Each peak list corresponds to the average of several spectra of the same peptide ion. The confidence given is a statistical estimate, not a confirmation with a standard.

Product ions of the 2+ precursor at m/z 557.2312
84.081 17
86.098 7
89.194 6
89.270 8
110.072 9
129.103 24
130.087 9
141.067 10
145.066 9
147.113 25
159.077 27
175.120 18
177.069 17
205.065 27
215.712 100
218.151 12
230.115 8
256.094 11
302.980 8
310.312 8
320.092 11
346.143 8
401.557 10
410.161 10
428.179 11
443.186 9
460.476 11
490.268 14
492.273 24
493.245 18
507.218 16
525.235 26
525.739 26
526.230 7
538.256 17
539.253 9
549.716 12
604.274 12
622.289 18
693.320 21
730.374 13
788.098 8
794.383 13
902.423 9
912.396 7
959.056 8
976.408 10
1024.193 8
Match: M[Oxidation]GDTAEQM[Oxidation]AK (99%)
Modified residues: oxidation on M1 and oxidation on M8; Calculated monoisotopic mass: 1112.4478 Da; Backbone bonds with an ion: 7 of 9; Source protein: 3-ketoacyl-CoA thiolase FadI (fadI, P76503); Protein positions: 184-193; Organism: Escherichia coli
Peak labels:
84.081 17 imm. K-NH3
86.098 7 n/a
89.194 6 n/a
89.270 8 n/a
110.072 9 n/a
129.103 24 y1-H2O
130.087 9 y1-NH3
141.067 10 b2-CH4SO
145.066 9 n/a
147.113 25 y1
159.077 27 n/a
175.120 18 n/a
177.069 17 a2
205.065 27 b2
215.712 100 n/a
218.151 12 y2
230.115 8 n/a
256.094 11 b3-CH4SO
302.980 8 n/a
310.312 8 n/a
320.092 11 b3
346.143 8 n/a
401.557 10 n/a
410.161 10 n/a
428.179 11 b5-CH4SO
443.186 9 n/a
460.476 11 n/a
490.268 14 n/a
492.273 24 n/a
493.245 18 y4
507.218 16 n/a
525.235 26 prec-CH4SO 2+
525.739 26 prec-CH4SO 2+ M+1
526.230 7 n/a
538.256 17 n/a
539.253 9 n/a
549.716 12 n/a
604.274 12 y5-H2O
622.289 18 y5
693.320 21 y6
730.374 13 y7-CH4SO
788.098 8 n/a
794.383 13 n/a
902.423 9 y9-CH4SO
912.396 7 n/a
959.056 8 n/a
976.408 10 n/a
1024.193 8 n/a

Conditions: Species of origin: Escherichia coli. Fragmentation used: HCD.